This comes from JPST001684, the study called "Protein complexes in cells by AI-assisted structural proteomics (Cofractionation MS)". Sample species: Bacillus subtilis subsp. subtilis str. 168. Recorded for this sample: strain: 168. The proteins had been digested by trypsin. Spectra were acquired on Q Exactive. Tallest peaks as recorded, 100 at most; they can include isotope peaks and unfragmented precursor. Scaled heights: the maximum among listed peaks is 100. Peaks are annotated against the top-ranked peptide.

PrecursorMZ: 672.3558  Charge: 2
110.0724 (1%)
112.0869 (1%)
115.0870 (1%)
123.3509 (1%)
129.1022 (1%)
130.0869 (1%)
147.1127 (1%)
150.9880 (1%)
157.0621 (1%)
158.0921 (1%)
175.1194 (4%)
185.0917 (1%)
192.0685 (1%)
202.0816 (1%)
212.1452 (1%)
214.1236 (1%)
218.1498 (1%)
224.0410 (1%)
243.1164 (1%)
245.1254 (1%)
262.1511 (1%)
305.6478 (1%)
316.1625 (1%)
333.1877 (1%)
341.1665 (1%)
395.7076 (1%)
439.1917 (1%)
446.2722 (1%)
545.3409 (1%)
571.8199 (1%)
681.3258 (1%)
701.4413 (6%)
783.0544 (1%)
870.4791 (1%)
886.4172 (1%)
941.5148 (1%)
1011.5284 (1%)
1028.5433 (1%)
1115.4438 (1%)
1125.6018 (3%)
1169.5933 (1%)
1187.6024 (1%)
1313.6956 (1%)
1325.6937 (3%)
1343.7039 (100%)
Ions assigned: 1343.7039 is precursor, 701.4413 is y6, 175.1194 is y1, 1125.6018 is y11-NH3, 1028.5433 is y10-NH3, 446.2722 is y4, 316.1625 is y3-NH3, 1169.5933 is b13, 202.0816 is b3, 870.4791 is y8-NH3, 571.8199 is y11^2+, 262.1511 is y2, 545.3409 is y5, 1011.5284 is b11, 333.1877 is y3, 158.0921 is y1-NH3, 112.0869 is imm R-NH3, 439.1917 is b6-H2O, 941.5148 is y9-NH3, 245.1254 is y2-NH3
Peptide: GGSPSAADRVLASR
Match probability: 60%